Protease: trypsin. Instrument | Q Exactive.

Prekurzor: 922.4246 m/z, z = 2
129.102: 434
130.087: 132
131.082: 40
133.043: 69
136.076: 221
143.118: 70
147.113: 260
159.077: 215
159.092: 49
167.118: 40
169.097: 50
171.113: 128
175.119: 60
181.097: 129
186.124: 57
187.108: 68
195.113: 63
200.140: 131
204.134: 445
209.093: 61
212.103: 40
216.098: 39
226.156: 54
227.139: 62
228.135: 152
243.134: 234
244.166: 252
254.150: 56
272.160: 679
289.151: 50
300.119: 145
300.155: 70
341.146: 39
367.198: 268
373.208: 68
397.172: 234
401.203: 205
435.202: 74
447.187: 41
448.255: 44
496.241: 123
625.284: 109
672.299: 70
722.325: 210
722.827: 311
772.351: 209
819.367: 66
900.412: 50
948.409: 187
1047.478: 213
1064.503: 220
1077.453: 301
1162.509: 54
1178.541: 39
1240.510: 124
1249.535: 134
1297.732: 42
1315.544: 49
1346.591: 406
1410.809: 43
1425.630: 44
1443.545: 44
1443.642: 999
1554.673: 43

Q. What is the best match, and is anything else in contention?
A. TGIEPPSDFQFEEYGK
Est. probability: 99%
Close rivals: none found

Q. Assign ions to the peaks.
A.
y_1 147.113
y_2 204.134
y_3 367.198
y_4 496.241
y_5 625.284
y_6 772.351
y_7 900.412
y_8 1047.478
y_9 1162.509
y_10 1249.535
y_11 1346.591
y_12 1443.642
y_12++ 722.325
b_2 159.077
b_3 272.160
b_4 401.203
y_1-H2O 129.102
y_1-NH3 130.087
y_2-H2O 186.124
y_2-NH3 187.108
y_12-H2O 1425.630
y_13-H2O 1554.673
b_3-H2O 254.150
a_2 131.082
a_3 244.166
a_4 373.208
GI-CO internal 143.118
PP-CO internal 167.118
GI internal 171.113
PP internal 195.113
IE internal 243.134
PSD internal 300.119
GIE internal 300.155
PPSD internal 397.172
PSDF internal 447.187
PPSDFQ internal 672.299
imm(Y) 136.076
y_12++ M+1 722.827